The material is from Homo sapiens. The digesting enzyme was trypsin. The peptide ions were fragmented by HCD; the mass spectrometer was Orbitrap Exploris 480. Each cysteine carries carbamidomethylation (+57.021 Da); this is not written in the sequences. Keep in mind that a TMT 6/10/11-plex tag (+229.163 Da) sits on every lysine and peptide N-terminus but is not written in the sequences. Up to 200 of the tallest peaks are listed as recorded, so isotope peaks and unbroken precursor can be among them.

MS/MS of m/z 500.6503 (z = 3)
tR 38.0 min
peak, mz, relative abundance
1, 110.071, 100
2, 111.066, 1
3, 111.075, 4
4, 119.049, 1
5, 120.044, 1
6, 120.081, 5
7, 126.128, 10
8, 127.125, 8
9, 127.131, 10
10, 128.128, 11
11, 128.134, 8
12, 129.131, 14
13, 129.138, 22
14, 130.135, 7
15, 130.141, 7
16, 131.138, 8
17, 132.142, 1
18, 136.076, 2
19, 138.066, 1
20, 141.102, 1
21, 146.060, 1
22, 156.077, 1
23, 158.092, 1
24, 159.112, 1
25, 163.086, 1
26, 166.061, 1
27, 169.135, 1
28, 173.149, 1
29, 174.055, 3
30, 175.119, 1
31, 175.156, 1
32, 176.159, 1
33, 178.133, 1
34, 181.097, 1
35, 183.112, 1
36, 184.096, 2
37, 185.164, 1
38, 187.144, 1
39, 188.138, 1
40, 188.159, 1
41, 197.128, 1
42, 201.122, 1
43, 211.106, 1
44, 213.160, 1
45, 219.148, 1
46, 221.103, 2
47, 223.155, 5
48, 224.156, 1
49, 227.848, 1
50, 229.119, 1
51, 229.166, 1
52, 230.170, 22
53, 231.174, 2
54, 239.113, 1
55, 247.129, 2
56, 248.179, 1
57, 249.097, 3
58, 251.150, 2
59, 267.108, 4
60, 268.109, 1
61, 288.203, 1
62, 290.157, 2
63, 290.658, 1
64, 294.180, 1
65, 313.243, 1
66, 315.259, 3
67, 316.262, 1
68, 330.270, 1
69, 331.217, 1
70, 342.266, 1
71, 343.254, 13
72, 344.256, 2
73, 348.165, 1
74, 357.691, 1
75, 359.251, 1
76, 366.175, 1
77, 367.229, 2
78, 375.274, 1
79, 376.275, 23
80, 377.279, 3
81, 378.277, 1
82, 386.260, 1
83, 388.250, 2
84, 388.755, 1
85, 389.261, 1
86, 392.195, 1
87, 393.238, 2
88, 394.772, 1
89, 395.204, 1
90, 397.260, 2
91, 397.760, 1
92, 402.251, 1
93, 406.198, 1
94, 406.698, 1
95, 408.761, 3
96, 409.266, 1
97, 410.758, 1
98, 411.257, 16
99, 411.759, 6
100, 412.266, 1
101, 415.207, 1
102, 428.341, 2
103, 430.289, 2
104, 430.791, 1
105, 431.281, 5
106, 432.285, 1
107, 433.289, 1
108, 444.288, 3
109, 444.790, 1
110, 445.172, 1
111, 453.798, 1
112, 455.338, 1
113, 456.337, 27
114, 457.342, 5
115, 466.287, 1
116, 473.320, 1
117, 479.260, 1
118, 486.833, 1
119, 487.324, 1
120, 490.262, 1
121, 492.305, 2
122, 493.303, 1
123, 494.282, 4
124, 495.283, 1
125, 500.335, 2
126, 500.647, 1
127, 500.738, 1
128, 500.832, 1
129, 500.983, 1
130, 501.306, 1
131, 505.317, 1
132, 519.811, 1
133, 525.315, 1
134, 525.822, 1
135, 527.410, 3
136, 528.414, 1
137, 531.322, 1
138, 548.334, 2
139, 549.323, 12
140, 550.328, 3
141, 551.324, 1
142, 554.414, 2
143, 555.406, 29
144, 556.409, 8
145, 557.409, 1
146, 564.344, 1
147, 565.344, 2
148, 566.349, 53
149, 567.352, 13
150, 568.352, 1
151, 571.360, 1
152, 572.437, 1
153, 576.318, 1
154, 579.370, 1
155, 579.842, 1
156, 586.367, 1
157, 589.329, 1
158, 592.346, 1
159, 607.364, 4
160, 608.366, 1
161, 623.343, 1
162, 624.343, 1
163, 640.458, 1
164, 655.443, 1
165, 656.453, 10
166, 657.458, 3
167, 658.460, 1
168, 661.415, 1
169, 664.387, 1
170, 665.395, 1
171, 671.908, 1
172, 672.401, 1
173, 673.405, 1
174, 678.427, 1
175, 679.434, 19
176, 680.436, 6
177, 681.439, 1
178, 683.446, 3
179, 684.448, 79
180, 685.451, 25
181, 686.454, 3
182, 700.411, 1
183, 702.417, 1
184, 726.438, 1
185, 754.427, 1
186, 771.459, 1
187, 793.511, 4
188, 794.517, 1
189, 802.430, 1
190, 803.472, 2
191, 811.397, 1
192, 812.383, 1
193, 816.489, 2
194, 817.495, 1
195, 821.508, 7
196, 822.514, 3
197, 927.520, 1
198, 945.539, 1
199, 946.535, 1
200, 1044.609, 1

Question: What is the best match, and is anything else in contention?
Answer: LLVEHIW(kyn)K, probability 90%

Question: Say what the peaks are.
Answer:
  110.071 imm(H)
  111.075 imm(H) isotope
  126.128 reporter
  127.125 reporter
  127.131 reporter
  128.128 reporter
  128.134 reporter
  129.131 reporter
  129.138 reporter
  130.135 reporter
  130.141 reporter
  131.138 reporter
  132.142 reporter isotope
  185.164 internal-LV-CO
  201.122 internal-VE-CO
  211.106 internal-VE-H2O
  213.160 internal-LV
  223.155 internal-HI-CO
  224.156 internal-HI-CO isotope
  229.119 internal-VE
  230.170 whole tag
  231.174 whole tag isotope
  239.113 internal-EH-CO
  249.097 internal-EH-H2O
  251.150 internal-HI
  267.108 internal-EH
  268.109 internal-EH isotope
  315.259 a1
  316.262 a1 isotope
  343.254 b1
  344.256 b1 isotope
  348.165 internal-VEH-H2O
  359.251 y1-NH3
  366.175 internal-VEH
  376.275 y1
  377.279 y1 isotope
  402.251 b5-H2O 2+
  411.257 b5 2+
  411.759 b5 2+ isotope
  428.341 a2
  456.337 b2
  457.342 b2 isotope
  479.260 internal-LVEH
  500.647 precursor 3+
  500.983 precursor 3+ isotope
  527.410 a3
  528.414 a3 isotope
  549.323 y2-NH3
  550.328 y2-NH3 isotope
  555.406 b3
  556.409 b3 isotope
  557.409 b3 2nd isotope
  566.349 y2
  567.352 y2 isotope
  568.352 y2 2nd isotope
  656.453 a4
  657.458 a4 isotope
  658.460 a4 2nd isotope
  679.434 y3
  680.436 y3 isotope
  681.439 y3 2nd isotope
  684.448 b4
  685.451 b4 isotope
  686.454 b4 2nd isotope
  793.511 a5
  794.517 a5 isotope
  816.489 y4
  817.495 y4 isotope
  821.508 b5
  822.514 b5 isotope
  927.520 y5-H2O
  945.539 y5
  946.535 y5 isotope
  1044.609 y6